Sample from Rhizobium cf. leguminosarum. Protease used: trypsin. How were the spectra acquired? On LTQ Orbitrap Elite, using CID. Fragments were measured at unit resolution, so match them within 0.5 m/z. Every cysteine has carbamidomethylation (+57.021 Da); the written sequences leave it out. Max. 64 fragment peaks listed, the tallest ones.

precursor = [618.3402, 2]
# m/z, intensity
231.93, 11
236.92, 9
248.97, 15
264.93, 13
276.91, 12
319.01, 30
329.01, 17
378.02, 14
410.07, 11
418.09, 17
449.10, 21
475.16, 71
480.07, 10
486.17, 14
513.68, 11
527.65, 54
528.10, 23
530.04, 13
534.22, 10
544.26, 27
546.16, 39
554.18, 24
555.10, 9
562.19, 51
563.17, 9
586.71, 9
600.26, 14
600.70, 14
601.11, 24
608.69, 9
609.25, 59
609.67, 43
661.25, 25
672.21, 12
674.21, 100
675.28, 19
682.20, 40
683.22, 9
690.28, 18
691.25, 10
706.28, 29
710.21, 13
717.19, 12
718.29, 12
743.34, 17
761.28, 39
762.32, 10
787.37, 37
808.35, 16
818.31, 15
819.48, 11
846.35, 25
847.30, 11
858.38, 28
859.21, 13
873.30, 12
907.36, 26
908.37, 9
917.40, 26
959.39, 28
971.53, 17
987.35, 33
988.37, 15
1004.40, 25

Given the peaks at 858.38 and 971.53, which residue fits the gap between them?
Spacing 113.15 -> leucine or isoleucine (L/I), residue mass 113.08.

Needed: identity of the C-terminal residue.
The residue is arginine (R).

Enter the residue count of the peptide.
It contains 13 residues.

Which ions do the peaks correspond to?
ion	m/z
y2	231.93
y3	319.01
y4	418.09
y5	475.16
y6	546.16
y8	674.21
y9	787.37
y10	858.38
y11	971.53
y11++	486.17
b2	264.93
b3	378.02
b4	449.10
b5	562.19
b7	690.28
b8	761.28
b9	818.31
b10	917.40
b11	1004.40
b5-H2O	544.26
b6-H2O	601.11
b7-H2O	672.21
b8-H2O	743.34
a2	236.92
a5	534.22
prec-H2O++	609.25
b5 isotope	563.17
y8 isotope	675.28
b7 isotope	691.25
b8 isotope	762.32
y10 isotope	859.21

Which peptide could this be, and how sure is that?
TYLALGAAGVSGR
ID confidence: 99%

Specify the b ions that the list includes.
b2, b3, b4, b5, b7, b8, b9, b10 and b11.

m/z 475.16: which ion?
m/z 475.16 corresponds to y5, i.e. the last 5 residues (GVSGR), charge 1+.